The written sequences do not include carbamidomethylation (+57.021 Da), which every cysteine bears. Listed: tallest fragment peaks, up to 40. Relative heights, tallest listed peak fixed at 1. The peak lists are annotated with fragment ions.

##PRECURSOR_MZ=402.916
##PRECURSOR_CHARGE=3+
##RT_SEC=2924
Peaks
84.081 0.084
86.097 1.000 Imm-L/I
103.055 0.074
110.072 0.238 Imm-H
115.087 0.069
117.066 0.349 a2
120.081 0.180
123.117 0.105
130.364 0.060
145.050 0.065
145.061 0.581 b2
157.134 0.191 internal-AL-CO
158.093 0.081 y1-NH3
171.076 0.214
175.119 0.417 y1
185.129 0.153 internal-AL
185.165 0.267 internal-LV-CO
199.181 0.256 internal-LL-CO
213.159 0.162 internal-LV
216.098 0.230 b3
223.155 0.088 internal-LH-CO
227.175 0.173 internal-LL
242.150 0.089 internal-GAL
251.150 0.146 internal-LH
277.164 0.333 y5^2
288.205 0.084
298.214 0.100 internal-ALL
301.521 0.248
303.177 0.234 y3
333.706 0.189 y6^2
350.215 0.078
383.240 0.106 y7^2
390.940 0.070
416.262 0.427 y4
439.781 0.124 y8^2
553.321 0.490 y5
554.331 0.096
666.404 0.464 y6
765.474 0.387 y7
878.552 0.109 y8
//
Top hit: SGALLVLHLGAR
Posterior probability: 99%
PTMs: none | Theoretical neutral mass: 1205.7244 Da | Bond coverage: 9 of 11 | Observed mass: 1205.726 Da | Order taken from the database: S1-G2, G10-A11

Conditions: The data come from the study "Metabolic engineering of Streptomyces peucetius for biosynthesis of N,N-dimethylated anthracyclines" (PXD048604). Biological source: Streptomyces peucetius subsp. caesius. The proteins were cleaved with trypsin. Instrument = Q Exactive HF; fragmentation = HCD.